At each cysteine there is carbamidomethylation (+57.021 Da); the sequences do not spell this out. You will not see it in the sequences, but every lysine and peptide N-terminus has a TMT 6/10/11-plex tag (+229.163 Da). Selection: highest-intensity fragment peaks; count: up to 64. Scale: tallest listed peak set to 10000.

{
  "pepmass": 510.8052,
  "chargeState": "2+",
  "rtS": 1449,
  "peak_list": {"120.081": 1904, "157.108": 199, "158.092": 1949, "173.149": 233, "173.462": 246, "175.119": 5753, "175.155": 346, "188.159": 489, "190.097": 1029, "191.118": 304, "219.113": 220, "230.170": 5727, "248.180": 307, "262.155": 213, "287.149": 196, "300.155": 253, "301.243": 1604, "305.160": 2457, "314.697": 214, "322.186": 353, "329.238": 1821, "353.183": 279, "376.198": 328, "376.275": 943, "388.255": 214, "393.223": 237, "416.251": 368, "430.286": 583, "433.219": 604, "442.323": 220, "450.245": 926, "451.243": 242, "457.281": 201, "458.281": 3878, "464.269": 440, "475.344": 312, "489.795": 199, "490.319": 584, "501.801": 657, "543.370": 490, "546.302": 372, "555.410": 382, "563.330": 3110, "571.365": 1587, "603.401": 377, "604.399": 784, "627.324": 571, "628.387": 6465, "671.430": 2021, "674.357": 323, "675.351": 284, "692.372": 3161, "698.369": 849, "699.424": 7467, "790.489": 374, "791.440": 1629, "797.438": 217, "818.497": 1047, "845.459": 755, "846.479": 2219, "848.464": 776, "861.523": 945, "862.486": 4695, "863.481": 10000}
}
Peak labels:
y1 +R	175.119
y2 +F	322.186
y3 +A	393.223
y4 +G	450.245
y5 +I	563.330
y6 +E	692.372
b1 +V	329.238
b2 +E	458.281
b3 +I	571.365
b4 +G	628.387
b5 +A	699.424
y1-H2O	157.108
y1-NH3	158.092
y2-NH3	305.160
y3-NH3	376.198
y4-NH3	433.219
y5-NH3	546.302
y6-H2O	674.357
y6-NH3	675.351
a1	301.243
a2	430.286
a3	543.370
a5	671.430
prec-H2O^2+	501.801
internal AF-CO	191.118
internal AF	219.113
internal EIG	300.155
imm. F	120.081
cleaved tag	230.170
Best hit: VEIGAFR
Chance of being right: 0.99
Modified residues: only the fixed ones | Formula: C44[13C]4H78N11[15N]O12 | Explained intensity: 63% | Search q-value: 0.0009

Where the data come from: Organism of origin: Arabidopsis thaliana. Recorded for this sample: material: seedling. The digestion used trypsin. Instrument used: Q Exactive. Fragmentation used: HCD.